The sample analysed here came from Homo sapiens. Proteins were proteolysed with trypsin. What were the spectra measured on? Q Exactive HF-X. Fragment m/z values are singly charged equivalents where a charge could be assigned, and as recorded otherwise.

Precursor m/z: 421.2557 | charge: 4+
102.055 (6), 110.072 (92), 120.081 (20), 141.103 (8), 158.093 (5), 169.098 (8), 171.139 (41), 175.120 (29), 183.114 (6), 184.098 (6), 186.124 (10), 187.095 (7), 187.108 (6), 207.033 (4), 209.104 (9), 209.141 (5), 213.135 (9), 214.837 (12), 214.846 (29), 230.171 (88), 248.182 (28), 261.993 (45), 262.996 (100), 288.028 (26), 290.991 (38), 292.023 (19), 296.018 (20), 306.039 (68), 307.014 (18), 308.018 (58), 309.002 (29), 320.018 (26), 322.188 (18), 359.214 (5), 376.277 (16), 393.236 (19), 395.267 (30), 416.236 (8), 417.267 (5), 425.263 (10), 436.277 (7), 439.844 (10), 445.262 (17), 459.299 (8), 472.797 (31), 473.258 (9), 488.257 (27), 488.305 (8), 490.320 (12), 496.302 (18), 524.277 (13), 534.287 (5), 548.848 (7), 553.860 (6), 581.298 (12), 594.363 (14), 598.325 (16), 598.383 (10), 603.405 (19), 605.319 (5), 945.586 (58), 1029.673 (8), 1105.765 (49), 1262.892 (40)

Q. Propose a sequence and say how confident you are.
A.
#1 (tmt)-EEVK(tmt)LEAHIR - 0.99

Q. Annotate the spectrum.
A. 102.06 -> imm. E; 110.07 -> imm. H; 158.09 -> y1-NH3; 175.12 -> y1; 213.14 -> y3++; 230.17 -> tag ion; 359.21 -> b1; 425.26 -> y3; 472.80 -> b4++; 488.26 -> b2; 496.30 -> y4

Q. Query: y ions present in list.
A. y1, y3 and y4.

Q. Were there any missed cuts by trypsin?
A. It contains 1, located after K4.

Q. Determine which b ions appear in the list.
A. b1, b2 and b4.

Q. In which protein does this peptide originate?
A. Insulin-like growth factor 2 mRNA-binding protein 2 (IGF2BP2, Q9Y6M1), residues 506 to 515 (shared; other genes: 1).